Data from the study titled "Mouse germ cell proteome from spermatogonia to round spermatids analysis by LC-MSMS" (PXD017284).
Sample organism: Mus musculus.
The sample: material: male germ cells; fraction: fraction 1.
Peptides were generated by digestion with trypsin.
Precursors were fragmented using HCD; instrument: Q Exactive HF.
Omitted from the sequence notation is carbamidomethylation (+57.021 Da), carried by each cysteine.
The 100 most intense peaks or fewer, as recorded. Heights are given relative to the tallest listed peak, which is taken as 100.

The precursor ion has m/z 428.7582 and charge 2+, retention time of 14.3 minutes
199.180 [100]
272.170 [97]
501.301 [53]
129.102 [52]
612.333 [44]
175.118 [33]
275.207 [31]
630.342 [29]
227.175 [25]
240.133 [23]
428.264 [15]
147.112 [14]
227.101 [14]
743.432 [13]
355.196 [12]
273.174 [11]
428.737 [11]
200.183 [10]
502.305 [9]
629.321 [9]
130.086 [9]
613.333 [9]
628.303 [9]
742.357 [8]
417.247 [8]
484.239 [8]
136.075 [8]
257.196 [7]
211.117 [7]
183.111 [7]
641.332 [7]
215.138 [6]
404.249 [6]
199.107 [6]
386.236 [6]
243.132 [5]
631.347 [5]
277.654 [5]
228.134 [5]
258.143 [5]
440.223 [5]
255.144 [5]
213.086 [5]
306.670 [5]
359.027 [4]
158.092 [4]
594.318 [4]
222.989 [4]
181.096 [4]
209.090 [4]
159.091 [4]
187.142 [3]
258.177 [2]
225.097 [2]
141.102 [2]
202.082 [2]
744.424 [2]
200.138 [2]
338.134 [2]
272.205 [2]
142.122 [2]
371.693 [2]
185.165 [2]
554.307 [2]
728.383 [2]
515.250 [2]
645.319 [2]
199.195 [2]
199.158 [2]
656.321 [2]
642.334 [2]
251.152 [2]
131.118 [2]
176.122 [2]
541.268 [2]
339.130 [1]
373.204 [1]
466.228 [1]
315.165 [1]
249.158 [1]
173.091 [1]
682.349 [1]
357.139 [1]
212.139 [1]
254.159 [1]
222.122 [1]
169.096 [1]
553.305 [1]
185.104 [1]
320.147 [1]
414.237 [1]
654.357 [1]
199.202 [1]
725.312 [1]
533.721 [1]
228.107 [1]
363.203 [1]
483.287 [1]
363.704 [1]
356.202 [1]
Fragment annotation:
- y1 +K, 147.112
- y2 +K, 275.207
- y3 +E, 404.249
- y4 +P, 501.301
- y4²⁺, 251.152
- y5 +E, 630.342
- y6 +I, 743.432
- b2 +LI, 227.175
- y1-H2O, 129.102
- y1-NH3, 130.086
- y2-H2O, 257.196
- y2-NH3, 258.177
- y3-H2O, 386.236
- y4-H2O, 483.287
- y5-H2O, 612.333
- y5-H2O²⁺, 306.670
- a2, 199.180
- EP-CO internal, 199.107
- EP-H2O internal, 209.090
- IE-CO internal, 215.138
- EP internal, 227.101
- EK-H2O internal, 240.133
- IE internal, 243.132
- EK internal, 258.143
- PEK internal, 355.196
- EPEK internal, 484.239
- EP internal 13C, 228.107
- PEK internal 13C, 356.202
- y4 13C, 502.305
- y5-H2O 13C, 613.333
- y5 13C, 631.347
Rank 1: LIEPEKK
Certainty: low, 50%
Other possibilities: LLEPEKK (low, 50%)